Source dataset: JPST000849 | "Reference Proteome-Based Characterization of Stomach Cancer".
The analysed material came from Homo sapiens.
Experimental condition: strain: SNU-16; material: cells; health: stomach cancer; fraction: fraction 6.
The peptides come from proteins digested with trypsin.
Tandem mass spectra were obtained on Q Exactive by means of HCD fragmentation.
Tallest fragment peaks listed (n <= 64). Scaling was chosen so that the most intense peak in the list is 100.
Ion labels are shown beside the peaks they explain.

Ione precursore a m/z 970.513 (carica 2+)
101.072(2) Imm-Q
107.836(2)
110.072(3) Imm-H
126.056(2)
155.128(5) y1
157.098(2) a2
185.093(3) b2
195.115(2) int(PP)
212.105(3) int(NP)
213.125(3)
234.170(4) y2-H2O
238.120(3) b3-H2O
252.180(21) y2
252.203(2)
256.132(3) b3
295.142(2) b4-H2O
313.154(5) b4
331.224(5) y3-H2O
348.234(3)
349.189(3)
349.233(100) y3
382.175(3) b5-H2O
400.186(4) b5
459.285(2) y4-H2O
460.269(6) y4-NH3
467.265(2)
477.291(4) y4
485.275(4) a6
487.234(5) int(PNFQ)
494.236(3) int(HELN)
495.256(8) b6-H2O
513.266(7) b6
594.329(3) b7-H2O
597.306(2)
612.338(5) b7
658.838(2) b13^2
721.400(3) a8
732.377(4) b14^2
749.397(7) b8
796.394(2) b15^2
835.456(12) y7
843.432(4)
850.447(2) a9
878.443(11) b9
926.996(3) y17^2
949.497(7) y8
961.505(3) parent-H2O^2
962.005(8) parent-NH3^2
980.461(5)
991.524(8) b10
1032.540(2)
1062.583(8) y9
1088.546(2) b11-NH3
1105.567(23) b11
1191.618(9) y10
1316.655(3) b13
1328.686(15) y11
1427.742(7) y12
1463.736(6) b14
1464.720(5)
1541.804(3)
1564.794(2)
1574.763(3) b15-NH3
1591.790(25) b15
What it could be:
1. SPAGSIVHELNPNFQPPK[+8.0142]: near certain
Monoisotopic mass: 1939.0043 Da
Share of listed intensity explained: 91%
Cleavages seen: 16 of 17
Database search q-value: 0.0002
Source protein: Asparagine--tRNA ligase, cytoplasmic (NARS1, O43776)
Location: 368-385
Neutral mass: 1939.011 Da
Order taken from the database: P12-N13